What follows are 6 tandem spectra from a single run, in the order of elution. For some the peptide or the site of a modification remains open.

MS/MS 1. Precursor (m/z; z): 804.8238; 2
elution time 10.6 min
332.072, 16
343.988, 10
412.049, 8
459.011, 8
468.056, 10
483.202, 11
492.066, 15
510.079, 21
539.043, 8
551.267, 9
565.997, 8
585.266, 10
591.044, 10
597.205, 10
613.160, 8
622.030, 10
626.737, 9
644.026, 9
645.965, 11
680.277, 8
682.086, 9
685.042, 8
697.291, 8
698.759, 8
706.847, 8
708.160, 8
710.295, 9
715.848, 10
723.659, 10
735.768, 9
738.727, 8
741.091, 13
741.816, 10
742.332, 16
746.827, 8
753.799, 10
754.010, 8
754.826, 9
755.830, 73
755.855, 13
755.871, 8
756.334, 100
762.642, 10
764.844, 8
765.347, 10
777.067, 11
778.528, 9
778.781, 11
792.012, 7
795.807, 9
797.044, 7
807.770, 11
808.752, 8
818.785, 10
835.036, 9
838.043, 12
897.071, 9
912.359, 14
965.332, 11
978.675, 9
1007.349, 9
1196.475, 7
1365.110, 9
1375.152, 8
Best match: GRS[Phospho]TDSEVSQS[Phospho]PAK (confidence 0.25); GRST[Phospho]DSEVSQS[Phospho]PAK (confidence 0.15); GRS[Phospho]TDSEVS[Phospho]QSPAK (confidence 0.10); GRSTDS[Phospho]EVSQS[Phospho]PAK (confidence 0.05)
Fragment annotation, taking the likeliest candidate:
332.072, 16 = ?
343.988, 10 = ?
412.049, 8 = ?
459.011, 8 = ?
468.056, 10 = ?
483.202, 11 = ?
492.066, 15 = ?
510.079, 21 = ?
539.043, 8 = ?
551.267, 9 = ?
565.997, 8 = ?
585.266, 10 = ?
591.044, 10 = ?
597.205, 10 = b5
613.160, 8 = ?
622.030, 10 = ?
626.737, 9 = ?
644.026, 9 = ?
645.965, 11 = ?
680.277, 8 = y6-NH3
682.086, 9 = ?
685.042, 8 = ?
697.291, 8 = y6
698.759, 8 = ?
706.847, 8 = ?
708.160, 8 = ?
710.295, 9 = ?
715.848, 10 = ?
723.659, 10 = ?
735.768, 9 = ?
738.727, 8 = ?
741.091, 13 = ?
741.816, 10 = ?
742.332, 16 = ?
746.827, 8 = ?
753.799, 10 = ?
754.010, 8 = ?
754.826, 9 = ?
755.830, 73 = prec-H3PO4++
755.855, 13 = ?
755.871, 8 = ?
756.334, 100 = prec-H3PO4++ isotope
762.642, 10 = ?
764.844, 8 = ?
765.347, 10 = ?
777.067, 11 = ?
778.528, 9 = ?
778.781, 11 = ?
792.012, 7 = ?
795.807, 9 = prec-H2O++
797.044, 7 = ?
807.770, 11 = ?
808.752, 8 = ?
818.785, 10 = ?
835.036, 9 = ?
838.043, 12 = ?
897.071, 9 = ?
912.359, 14 = b8
965.332, 11 = ?
978.675, 9 = ?
1007.349, 9 = ?
1196.475, 7 = b11-H3PO4
1365.110, 9 = ?
1375.152, 8 = ?

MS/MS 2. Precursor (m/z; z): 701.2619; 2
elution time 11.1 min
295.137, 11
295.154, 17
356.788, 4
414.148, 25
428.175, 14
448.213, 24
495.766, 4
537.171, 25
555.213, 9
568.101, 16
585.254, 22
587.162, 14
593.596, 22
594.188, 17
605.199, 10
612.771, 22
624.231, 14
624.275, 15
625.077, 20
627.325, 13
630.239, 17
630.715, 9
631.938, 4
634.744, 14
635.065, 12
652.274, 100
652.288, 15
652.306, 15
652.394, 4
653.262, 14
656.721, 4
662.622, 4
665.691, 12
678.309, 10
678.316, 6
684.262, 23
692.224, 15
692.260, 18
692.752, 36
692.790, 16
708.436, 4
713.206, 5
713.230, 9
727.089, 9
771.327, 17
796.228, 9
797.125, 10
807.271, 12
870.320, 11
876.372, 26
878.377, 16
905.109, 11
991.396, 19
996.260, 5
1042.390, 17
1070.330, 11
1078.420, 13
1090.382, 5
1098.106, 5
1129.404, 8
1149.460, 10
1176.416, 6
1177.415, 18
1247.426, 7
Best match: GPASDS[Phospho]ETEDASR (confidence 0.95)
Calculated monoisotopic mass: 1400.5093 Da
Backbone bonds with an ion: 5 of 12
Stretches of unproven order: G1-P2, S4-D5, S6-E7, T8-E9, D10-R13
Fragment annotation:
295.137, 11 = b4-H2O
295.154, 17 = ?
356.788, 4 = ?
414.148, 25 = ?
428.175, 14 = b5
448.213, 24 = y4
495.766, 4 = ?
537.171, 25 = ?
555.213, 9 = ?
568.101, 16 = ?
585.254, 22 = ?
587.162, 14 = ?
593.596, 22 = ?
594.188, 17 = ?
605.199, 10 = ?
612.771, 22 = ?
624.231, 14 = y11++
624.275, 15 = ?
625.077, 20 = ?
627.325, 13 = ?
630.239, 17 = ?
630.715, 9 = ?
631.938, 4 = ?
634.744, 14 = ?
635.065, 12 = ?
652.274, 100 = prec-H3PO4++
652.288, 15 = ?
652.306, 15 = ?
652.394, 4 = ?
653.262, 14 = ?
656.721, 4 = ?
662.622, 4 = ?
665.691, 12 = ?
678.309, 10 = y6
678.316, 6 = ?
684.262, 23 = ?
692.224, 15 = ?
692.260, 18 = prec-H2O++
692.752, 36 = prec-NH3++
692.790, 16 = ?
708.436, 4 = ?
713.206, 5 = ?
713.230, 9 = ?
727.089, 9 = ?
771.327, 17 = ?
796.228, 9 = ?
797.125, 10 = ?
807.271, 12 = b8-H2O
870.320, 11 = ?
876.372, 26 = y8-H3PO4
878.377, 16 = ?
905.109, 11 = ?
991.396, 19 = y9-H3PO4
996.260, 5 = ?
1042.390, 17 = b11-H3PO4
1070.330, 11 = ?
1078.420, 13 = y10-H3PO4
1090.382, 5 = ?
1098.106, 5 = ?
1129.404, 8 = ?
1149.460, 10 = y11-H3PO4
1176.416, 6 = y10
1177.415, 18 = ?
1247.426, 7 = y11

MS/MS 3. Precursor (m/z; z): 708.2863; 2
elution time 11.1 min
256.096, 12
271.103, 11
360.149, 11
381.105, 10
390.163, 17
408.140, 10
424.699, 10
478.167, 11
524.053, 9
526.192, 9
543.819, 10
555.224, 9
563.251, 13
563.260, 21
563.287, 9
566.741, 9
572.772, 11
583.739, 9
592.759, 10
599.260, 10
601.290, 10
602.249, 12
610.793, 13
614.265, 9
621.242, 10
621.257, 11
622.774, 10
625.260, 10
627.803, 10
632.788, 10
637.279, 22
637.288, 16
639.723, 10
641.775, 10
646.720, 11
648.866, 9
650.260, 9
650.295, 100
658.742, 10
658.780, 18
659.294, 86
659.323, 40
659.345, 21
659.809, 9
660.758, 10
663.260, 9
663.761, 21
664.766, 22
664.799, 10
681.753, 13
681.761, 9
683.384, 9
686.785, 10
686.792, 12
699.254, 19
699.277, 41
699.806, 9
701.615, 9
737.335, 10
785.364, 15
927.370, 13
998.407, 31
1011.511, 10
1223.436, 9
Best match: SSNEATS[Phospho]PYHSR (confidence 0.85)
Calculated monoisotopic mass: 1414.5514 Da
Backbone bonds with an ion: 4 of 11
Stretches of unproven order: S2-E4, T6-S7, P8-R12
Fragment annotation:
256.096, 12 = ?
271.103, 11 = b3-H2O
360.149, 11 = ?
381.105, 10 = ?
390.163, 17 = ?
408.140, 10 = ?
424.699, 10 = ?
478.167, 11 = ?
524.053, 9 = ?
526.192, 9 = ?
543.819, 10 = ?
555.224, 9 = y9-H2O++
563.251, 13 = ?
563.260, 21 = ?
563.287, 9 = ?
566.741, 9 = ?
572.772, 11 = ?
583.739, 9 = ?
592.759, 10 = ?
599.260, 10 = ?
601.290, 10 = ?
602.249, 12 = ?
610.793, 13 = ?
614.265, 9 = ?
621.242, 10 = ?
621.257, 11 = ?
622.774, 10 = ?
625.260, 10 = ?
627.803, 10 = ?
632.788, 10 = ?
637.279, 22 = ?
637.288, 16 = ?
639.723, 10 = ?
641.775, 10 = ?
646.720, 11 = ?
648.866, 9 = ?
650.260, 9 = ?
650.295, 100 = ?
658.742, 10 = ?
658.780, 18 = ?
659.294, 86 = prec-H3PO4++
659.323, 40 = y5
659.345, 21 = ?
659.809, 9 = ?
660.758, 10 = ?
663.260, 9 = ?
663.761, 21 = ?
664.766, 22 = y11++
664.799, 10 = ?
681.753, 13 = ?
681.761, 9 = ?
683.384, 9 = ?
686.785, 10 = ?
686.792, 12 = ?
699.254, 19 = ?
699.277, 41 = prec-H2O++
699.806, 9 = ?
701.615, 9 = ?
737.335, 10 = ?
785.364, 15 = ?
927.370, 13 = y7
998.407, 31 = y8
1011.511, 10 = ?
1223.436, 9 = b11-H2O

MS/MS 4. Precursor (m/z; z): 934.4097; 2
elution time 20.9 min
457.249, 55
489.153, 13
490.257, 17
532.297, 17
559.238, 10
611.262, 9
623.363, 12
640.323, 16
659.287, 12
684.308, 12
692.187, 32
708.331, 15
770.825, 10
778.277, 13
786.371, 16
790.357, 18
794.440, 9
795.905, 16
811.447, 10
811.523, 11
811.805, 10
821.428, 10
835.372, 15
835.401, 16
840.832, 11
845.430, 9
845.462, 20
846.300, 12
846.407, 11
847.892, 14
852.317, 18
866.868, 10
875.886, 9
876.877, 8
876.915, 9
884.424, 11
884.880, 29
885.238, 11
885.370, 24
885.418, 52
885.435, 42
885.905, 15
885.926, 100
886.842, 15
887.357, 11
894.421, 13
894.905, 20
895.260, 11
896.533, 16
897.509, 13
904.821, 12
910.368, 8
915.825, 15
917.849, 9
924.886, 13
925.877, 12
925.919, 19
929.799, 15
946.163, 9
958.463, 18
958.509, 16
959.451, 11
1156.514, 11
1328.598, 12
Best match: AGAPLGRS[Phospho]PAPDSAS[Phospho]PTR (confidence 0.65); AGAPLGRS[Phospho]PAPDSASPT[Phospho]R (confidence 0.15); AGAPLGRS[Phospho]PAPDS[Phospho]ASPTR (confidence 0.05)
Fragment annotation, taking the likeliest candidate:
457.249, 55 = ?
489.153, 13 = ?
490.257, 17 = ?
532.297, 17 = ?
559.238, 10 = ?
611.262, 9 = y5
623.363, 12 = b7
640.323, 16 = ?
659.287, 12 = ?
684.308, 12 = ?
692.187, 32 = ?
708.331, 15 = ?
770.825, 10 = ?
778.277, 13 = ?
786.371, 16 = ?
790.357, 18 = b8
794.440, 9 = ?
795.905, 16 = ?
811.447, 10 = ?
811.523, 11 = ?
811.805, 10 = ?
821.428, 10 = ?
835.372, 15 = ?
835.401, 16 = ?
840.832, 11 = ?
845.430, 9 = ?
845.462, 20 = ?
846.300, 12 = ?
846.407, 11 = ?
847.892, 14 = ?
852.317, 18 = ?
866.868, 10 = ?
875.886, 9 = ?
876.877, 8 = ?
876.915, 9 = ?
884.424, 11 = ?
884.880, 29 = ?
885.238, 11 = ?
885.370, 24 = ?
885.418, 52 = prec-H3PO4++
885.435, 42 = ?
885.905, 15 = ?
885.926, 100 = prec-H3PO4++ isotope
886.842, 15 = ?
887.357, 11 = ?
894.421, 13 = ?
894.905, 20 = ?
895.260, 11 = ?
896.533, 16 = ?
897.509, 13 = ?
904.821, 12 = ?
910.368, 8 = y8
915.825, 15 = ?
917.849, 9 = ?
924.886, 13 = ?
925.877, 12 = prec-NH3++
925.919, 19 = ?
929.799, 15 = ?
946.163, 9 = ?
958.463, 18 = b10
958.509, 16 = ?
959.451, 11 = ?
1156.514, 11 = ?
1328.598, 12 = b14

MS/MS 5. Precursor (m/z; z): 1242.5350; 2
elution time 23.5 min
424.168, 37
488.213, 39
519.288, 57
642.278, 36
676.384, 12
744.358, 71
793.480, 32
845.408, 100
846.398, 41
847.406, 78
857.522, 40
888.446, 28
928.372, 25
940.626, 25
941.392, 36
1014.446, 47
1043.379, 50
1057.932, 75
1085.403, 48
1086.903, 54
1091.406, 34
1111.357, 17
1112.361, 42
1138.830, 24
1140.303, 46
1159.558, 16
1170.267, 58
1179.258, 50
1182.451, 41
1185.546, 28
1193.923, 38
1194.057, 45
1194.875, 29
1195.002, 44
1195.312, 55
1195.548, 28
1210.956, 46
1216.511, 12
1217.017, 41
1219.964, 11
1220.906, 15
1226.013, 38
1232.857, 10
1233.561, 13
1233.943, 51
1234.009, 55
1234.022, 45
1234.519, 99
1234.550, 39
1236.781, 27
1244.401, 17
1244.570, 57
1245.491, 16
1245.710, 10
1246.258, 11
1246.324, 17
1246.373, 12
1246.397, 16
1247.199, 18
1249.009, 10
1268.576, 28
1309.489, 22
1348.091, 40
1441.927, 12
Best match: QGGSQPSSFS[Phospho]PGQSQVTPQDQEK (confidence 0.30); QGGSQPSS[Phospho]FSPGQSQVTPQDQEK (confidence 0.15); QGGSQPS[Phospho]SFSPGQSQVTPQDQEK (confidence 0.05); QGGS[Phospho]QPSSFSPGQSQVTPQDQEK (confidence 0.05)
Fragment annotation, taking the likeliest candidate:
424.168, 37 = ?
488.213, 39 = ?
519.288, 57 = ?
642.278, 36 = b7
676.384, 12 = ?
744.358, 71 = y6
793.480, 32 = ?
845.408, 100 = y7
846.398, 41 = ?
847.406, 78 = ?
857.522, 40 = ?
888.446, 28 = ?
928.372, 25 = ?
940.626, 25 = ?
941.392, 36 = ?
1014.446, 47 = ?
1043.379, 50 = b10
1057.932, 75 = ?
1085.403, 48 = ?
1086.903, 54 = ?
1091.406, 34 = ?
1111.357, 17 = ?
1112.361, 42 = ?
1138.830, 24 = ?
1140.303, 46 = ?
1159.558, 16 = y10
1170.267, 58 = ?
1179.258, 50 = ?
1182.451, 41 = ?
1185.546, 28 = ?
1193.923, 38 = ?
1194.057, 45 = ?
1194.875, 29 = ?
1195.002, 44 = ?
1195.312, 55 = ?
1195.548, 28 = ?
1210.956, 46 = ?
1216.511, 12 = ?
1217.017, 41 = ?
1219.964, 11 = ?
1220.906, 15 = ?
1226.013, 38 = ?
1232.857, 10 = ?
1233.561, 13 = ?
1233.943, 51 = ?
1234.009, 55 = ?
1234.022, 45 = prec-NH3++
1234.519, 99 = prec-NH3++ isotope
1234.550, 39 = ?
1236.781, 27 = ?
1244.401, 17 = ?
1244.570, 57 = ?
1245.491, 16 = ?
1245.710, 10 = ?
1246.258, 11 = ?
1246.324, 17 = ?
1246.373, 12 = ?
1246.397, 16 = ?
1247.199, 18 = ?
1249.009, 10 = ?
1268.576, 28 = ?
1309.489, 22 = ?
1348.091, 40 = ?
1441.927, 12 = ?

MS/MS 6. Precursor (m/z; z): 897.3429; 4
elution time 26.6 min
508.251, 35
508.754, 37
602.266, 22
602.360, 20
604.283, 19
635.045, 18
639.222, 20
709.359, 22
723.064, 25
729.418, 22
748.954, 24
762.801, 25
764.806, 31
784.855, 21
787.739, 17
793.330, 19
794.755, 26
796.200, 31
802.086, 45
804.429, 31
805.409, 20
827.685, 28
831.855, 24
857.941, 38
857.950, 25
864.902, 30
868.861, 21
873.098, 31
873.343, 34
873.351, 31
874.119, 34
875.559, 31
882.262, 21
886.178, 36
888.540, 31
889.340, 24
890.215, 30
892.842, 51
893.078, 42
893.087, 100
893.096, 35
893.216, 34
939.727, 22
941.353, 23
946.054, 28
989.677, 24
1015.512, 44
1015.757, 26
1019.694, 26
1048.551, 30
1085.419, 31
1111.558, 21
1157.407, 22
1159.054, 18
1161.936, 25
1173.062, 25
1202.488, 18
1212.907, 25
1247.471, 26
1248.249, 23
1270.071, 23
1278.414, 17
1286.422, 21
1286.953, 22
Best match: EGEET[Phospho]EGS[Phospho]EEDDKENDKTEEMPNDSVLENK (confidence 0.25); EGEET[Phospho]EGSEEDDKENDKT[Phospho]EEMPNDSVLENK (confidence 0.20); EGEETEGS[Phospho]EEDDKENDKT[Phospho]EEMPNDSVLENK (confidence 0.15)
Fragment annotation, taking the likeliest candidate:
508.251, 35 = y9++
508.754, 37 = y9++ isotope
602.266, 22 = ?
602.360, 20 = y5
604.283, 19 = ?
635.045, 18 = ?
639.222, 20 = ?
709.359, 22 = ?
723.064, 25 = ?
729.418, 22 = ?
748.954, 24 = ?
762.801, 25 = ?
764.806, 31 = ?
784.855, 21 = ?
787.739, 17 = ?
793.330, 19 = ?
794.755, 26 = ?
796.200, 31 = ?
802.086, 45 = ?
804.429, 31 = ?
805.409, 20 = ?
827.685, 28 = ?
831.855, 24 = ?
857.941, 38 = ?
857.950, 25 = b21+++
864.902, 30 = ?
868.861, 21 = ?
873.098, 31 = ?
873.343, 34 = ?
873.351, 31 = ?
874.119, 34 = ?
875.559, 31 = ?
882.262, 21 = ?
886.178, 36 = ?
888.540, 31 = ?
889.340, 24 = ?
890.215, 30 = ?
892.842, 51 = prec-H2O++++
893.078, 42 = ?
893.087, 100 = prec-NH3++++
893.096, 35 = prec-H2O++++ isotope
893.216, 34 = ?
939.727, 22 = ?
941.353, 23 = ?
946.054, 28 = ?
989.677, 24 = ?
1015.512, 44 = y9
1015.757, 26 = ?
1019.694, 26 = ?
1048.551, 30 = ?
1085.419, 31 = ?
1111.558, 21 = ?
1157.407, 22 = ?
1159.054, 18 = ?
1161.936, 25 = ?
1173.062, 25 = ?
1202.488, 18 = ?
1212.907, 25 = ?
1247.471, 26 = ?
1248.249, 23 = ?
1270.071, 23 = ?
1278.414, 17 = ?
1286.422, 21 = b21++
1286.953, 22 = ?

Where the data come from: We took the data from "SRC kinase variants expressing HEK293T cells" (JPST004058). Organism of origin: Homo sapiens. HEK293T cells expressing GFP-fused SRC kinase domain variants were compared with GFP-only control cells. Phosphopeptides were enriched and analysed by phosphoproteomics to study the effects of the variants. Sample details: strain: HEK293T; material: cell lysate; extract: TiO2 phosphopeptide enrichment. For digestion, trypsin was used.